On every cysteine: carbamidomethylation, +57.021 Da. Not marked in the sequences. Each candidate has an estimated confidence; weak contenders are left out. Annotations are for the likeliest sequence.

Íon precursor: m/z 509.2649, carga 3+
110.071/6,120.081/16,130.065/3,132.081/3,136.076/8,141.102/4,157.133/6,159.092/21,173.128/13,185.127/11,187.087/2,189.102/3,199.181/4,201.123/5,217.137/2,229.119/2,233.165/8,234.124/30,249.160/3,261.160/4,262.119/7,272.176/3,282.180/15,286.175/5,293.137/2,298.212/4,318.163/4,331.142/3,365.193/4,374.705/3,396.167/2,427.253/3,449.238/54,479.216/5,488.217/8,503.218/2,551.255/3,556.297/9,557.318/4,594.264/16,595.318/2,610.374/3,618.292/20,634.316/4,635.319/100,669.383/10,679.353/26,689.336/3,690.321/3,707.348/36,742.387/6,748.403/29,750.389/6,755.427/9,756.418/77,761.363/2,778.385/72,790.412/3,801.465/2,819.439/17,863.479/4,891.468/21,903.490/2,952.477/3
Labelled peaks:
* 185.13 = y1 +R[Label:13C(6)15N(4)]
* 286.18 = y2 +T
* 449.24 = y3 +Y
* 635.32 = y4 +W
* 318.16 = y4^2+
* 748.40 = y5 +L
* 374.71 = y5^2+
* 819.44 = y6 +A
* 365.19 = b3 +NLH
* 594.26 = b6 +GDG
* 707.35 = b7 +I
* 778.39 = b8 +A
* 891.47 = b9 +L
* 618.29 = y4-NH3
* 689.34 = b7-H2O
* 690.32 = b7-NH3
* 761.36 = b8-NH3
* 679.35 = a7
* 750.39 = a8
* 863.48 = a9
* 298.21 = internal-IAL
* 110.07 = immonium H
* 136.08 = immonium Y
* 159.09 = immonium W
Top candidate: NLHGDGIALWYTR[Label:13C(6)15N(4)] 99%
Modified residues: a heavy SILAC label on R13
Molecular formula: C63[13C]6H102N16[15N]4O19
Calculated monoisotopic mass: 1524.7713 Da
Mass error: +1.0 ppm
Matched intensity: 61%
Bond coverage: 8 of 12
Source protein: Vesicular integral-membrane protein VIP36 (LMAN2, Q12907)
Residues: 127-139
Protein's organism: Homo sapiens
Order not shown by the fragments: N1-H3, G4-G6

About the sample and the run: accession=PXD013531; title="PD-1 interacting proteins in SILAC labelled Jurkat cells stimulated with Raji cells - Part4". The analysed material came from Homo sapiens. Experimental condition: strain: Jurkat T cells with heavy-labelled Raji B cells; material: PD-1-OST affinity-purified complexes from cell lysate; extract: Strep-Tactin affinity purification. The proteins had been digested by trypsin. Measurements were performed with Orbitrap Fusion Lumos as the instrument. Fragments with a clear isotope pattern were recalculated as singly charged ions.